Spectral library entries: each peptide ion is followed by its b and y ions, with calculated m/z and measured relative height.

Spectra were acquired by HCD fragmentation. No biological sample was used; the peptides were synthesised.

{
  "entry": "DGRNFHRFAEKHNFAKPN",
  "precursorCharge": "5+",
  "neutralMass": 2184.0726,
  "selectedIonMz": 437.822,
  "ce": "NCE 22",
  "mz_array": [133.061,230.114,329.157,358.208,429.246,434.891,443.200,453.562,486.925,499.248,532.611,537.263,542.780,576.314,578.299,609.964,679.839],
  "intensity_array": [0.29,0.35,0.12,0.11,0.93,0.14,0.25,0.19,0.24,0.32,1.00,0.25,0.31,0.30,0.23,0.14,0.22],
  "ion": ["y1","y2","b3","y3","y4","y11+++","b4","b11+++","y12+++","b12+++","y13+++","b13+++","y9++","y5","y10++","b15+++","b11++"]
}

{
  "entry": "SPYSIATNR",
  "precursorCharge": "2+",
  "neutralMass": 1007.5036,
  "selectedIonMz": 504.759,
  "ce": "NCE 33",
  "mz_array": [175.119,185.092,287.669,289.162,348.155,390.210,412.717,435.187,461.243,461.247,548.271,574.331,661.363,824.426,834.399,921.479],
  "intensity_array": [0.09,0.33,0.01,0.03,0.16,0.13,0.01,0.07,0.67,0.67,0.01,0.37,1.00,0.60,0.01,0.02],
  "ion": ["y1","b2","y5++","y2","b3","y3","y7++","b4","y8++","y4","b5","y5","y6","y7","b8","y8"]
}

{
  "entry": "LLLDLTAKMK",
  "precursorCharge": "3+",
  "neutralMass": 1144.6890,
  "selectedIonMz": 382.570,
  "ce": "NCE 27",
  "mz_array": [147.113,227.175,278.153,289.670,346.212,403.726,406.248,455.286,460.268,477.285,516.810,578.333,691.417,806.444,919.528],
  "intensity_array": [0.09,0.39,0.11,0.01,0.15,0.16,0.10,0.05,0.55,0.28,0.16,0.62,0.58,1.00,0.13],
  "ion": ["y1","b2","y2","y5++","y6++","y7++","y3","b4","y8++","y4","y9++","y5","y6","y7","y8"]
}

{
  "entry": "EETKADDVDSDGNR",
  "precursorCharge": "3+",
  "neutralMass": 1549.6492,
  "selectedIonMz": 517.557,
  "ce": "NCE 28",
  "mz_array": [175.119,274.625,332.138,346.183,461.210,548.242,646.789,663.269,789.326],
  "intensity_array": [0.05,0.13,0.10,0.51,0.46,0.83,0.19,1.00,0.24],
  "ion": ["y1","y5++","y6++","y3","y4","y5","y12++","y6","b7"]
}

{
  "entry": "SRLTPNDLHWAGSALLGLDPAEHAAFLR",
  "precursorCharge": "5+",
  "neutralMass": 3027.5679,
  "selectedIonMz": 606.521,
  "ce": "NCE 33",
  "mz_array": [175.119,244.140,288.203,337.851,357.706,376.193,422.227,435.271,450.230,457.746,458.272,470.589,479.241,506.272,517.773,563.786,577.346,597.316,610.812,620.328,646.331,648.838,669.368,673.353,674.841,705.380,711.373,714.405,718.357,753.876,784.395,787.410,810.418,825.424,843.447,895.471,897.479,914.484,1011.537,1034.538,1126.564],
  "intensity_array": [0.07,0.01,0.02,0.03,0.05,0.01,0.04,0.04,0.01,0.07,0.05,0.02,0.01,1.00,0.19,0.29,0.15,0.05,0.18,0.09,0.18,0.60,0.01,0.02,0.14,0.20,0.01,0.16,0.23,0.39,0.07,0.03,0.23,0.01,0.08,0.03,0.06,0.05,0.12,0.06,0.03],
  "ion": ["y1","b2","y2","y9+++","y6++","y10+++","y7++","y3","b12+++","y8++","b4","y13+++","b13+++","y9++","b9++","y10++","y5","b17+++","b10++","y11++","b11++","y12++","b6","b19+++","b12++","y13++","y20+++","y6","b13++","b14++","b7","y22+++","b15++","y23+++","y7","b17++","b8","y8","y9","b9","y10"]
}

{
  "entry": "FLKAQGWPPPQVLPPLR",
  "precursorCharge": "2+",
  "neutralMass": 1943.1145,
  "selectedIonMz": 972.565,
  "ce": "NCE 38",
  "mz_array": [175.119,261.160,389.255,460.290,460.292,482.309,508.816,557.343,588.350,595.393,645.372,694.461,831.451,919.572,1016.625,1113.678,1299.757,1356.779,1484.837,1555.874],
  "intensity_array": [0.05,0.03,0.02,0.10,0.10,0.22,0.07,0.04,0.02,0.05,0.01,0.01,0.05,0.06,0.20,1.00,0.09,0.14,0.04,0.05],
  "ion": ["y1","b2","b3","y8++","b4","y4","y9++","y10++","b5","y5","b6","y6","b7","y8","y9","y10","y11","y12","y13","y14"]
}

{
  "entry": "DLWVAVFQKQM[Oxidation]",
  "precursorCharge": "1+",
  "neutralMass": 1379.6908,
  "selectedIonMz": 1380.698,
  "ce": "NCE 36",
  "mz_array": [166.053,229.118,294.112,415.198,422.207,514.266,550.265,585.303,684.372,697.334,796.402,831.440,867.439,966.508],
  "intensity_array": [0.02,0.08,0.22,0.93,0.61,0.73,0.21,1.00,0.35,0.24,0.08,0.09,0.07,0.03],
  "ion": ["y1","b2","y2","b3","y3","b4","y4","b5","b6","y5","y6","b7","y7","y8"]
}

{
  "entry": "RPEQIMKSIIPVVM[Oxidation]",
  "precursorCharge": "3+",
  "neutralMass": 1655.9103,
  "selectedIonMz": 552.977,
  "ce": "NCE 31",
  "mz_array": [166.053,254.161,265.122,383.204,461.243,485.761,511.262,542.303,598.845,624.346,647.371,696.905,746.439,755.387,883.482,1083.598,1196.682],
  "intensity_array": [1.00,0.03,0.54,0.03,0.10,0.04,0.02,0.08,0.25,0.09,0.06,0.31,0.10,0.15,0.07,0.03,0.09],
  "ion": ["y1","b2","y2","b3","y4","b8++","b4","b9++","b10++","b5","b11++","b12++","b13++","b6","b7","b9","b10"]
}

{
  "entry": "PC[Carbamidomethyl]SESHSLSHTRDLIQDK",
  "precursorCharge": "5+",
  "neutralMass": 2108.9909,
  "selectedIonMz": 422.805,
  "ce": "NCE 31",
  "mz_array": [147.113,258.091,262.140,345.123,349.632,374.826,375.872,390.198,393.148,471.588,474.165,493.206,494.775,498.885,503.282,517.274,536.579,546.285,563.304,606.820,618.310,663.362,706.878,747.823,804.365],
  "intensity_array": [0.60,0.32,0.39,0.10,0.16,0.06,0.14,0.23,0.21,0.06,0.14,0.42,0.39,1.00,0.09,0.24,0.58,0.14,0.16,0.27,0.12,0.08,0.14,0.10,0.11],
  "ion": ["y1","b2","y2","b3","b6++","b10+++","y9+++","y3","b7++","y12+++","b4","b9++","y8++","b13+++","y4","y13+++","b14+++","y14+++","y9++","y10++","y16+++","y11++","y12++","b13++","b14++"]
}

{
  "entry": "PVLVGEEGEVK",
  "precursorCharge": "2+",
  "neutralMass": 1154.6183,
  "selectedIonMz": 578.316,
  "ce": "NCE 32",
  "mz_array": [147.113,197.128,246.181,310.213,374.180,409.281,432.245,480.256,561.288,595.345,690.330,724.388,747.352,781.409,846.420,910.452,959.504,1058.573],
  "intensity_array": [0.20,0.94,0.14,0.59,0.04,0.11,0.10,0.03,0.10,0.03,0.08,0.03,0.71,0.03,0.63,0.05,1.00,0.17],
  "ion": ["y1","b2","y2","b3","y7++","b4","y4","y9++","y5","b6","y6","b7","y7","b8","y8","b9","y9","y10"]
}

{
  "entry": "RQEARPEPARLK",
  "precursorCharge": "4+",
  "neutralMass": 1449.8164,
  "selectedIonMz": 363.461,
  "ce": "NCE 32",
  "mz_array": [147.113,214.454,246.805,260.197,285.167,292.698,321.178,346.545,369.704,397.883,414.210,416.298,434.225,435.578,482.752,485.247,487.335,518.270,519.314,583.836,584.388,596.321,713.430,810.483],
  "intensity_array": [0.17,0.04,0.03,0.07,0.26,0.22,1.00,0.07,0.16,0.46,0.50,0.20,0.97,0.09,0.08,0.18,0.55,0.26,0.06,0.12,0.52,0.04,0.07,0.08],
  "ion": ["y1","b5+++","b6+++","y2","b2","y5++","b5++","y9+++","b6++","b10+++","b3","y3","b7++","b11+++","b8++","b4","y4","b9++","y9++","y10++","y5","b10++","y6","y7"]
}

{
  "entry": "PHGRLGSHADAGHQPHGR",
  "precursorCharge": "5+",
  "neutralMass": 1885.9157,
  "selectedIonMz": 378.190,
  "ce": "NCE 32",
  "mz_array": [175.119,185.103,224.624,232.140,233.630,235.119,366.188,369.199,394.699,421.723,430.218,466.252,487.731,514.755,523.250,578.784,594.311],
  "intensity_array": [0.09,0.12,0.04,0.24,0.34,0.14,0.10,0.28,0.06,0.09,0.10,1.00,0.08,0.07,0.04,0.13,0.08],
  "ion": ["y1","y3++","b4++","y2","y4++","b2","y6++","y3","y7++","b8++","y8++","y4","y9++","b10++","y10++","b12++","y5"]
}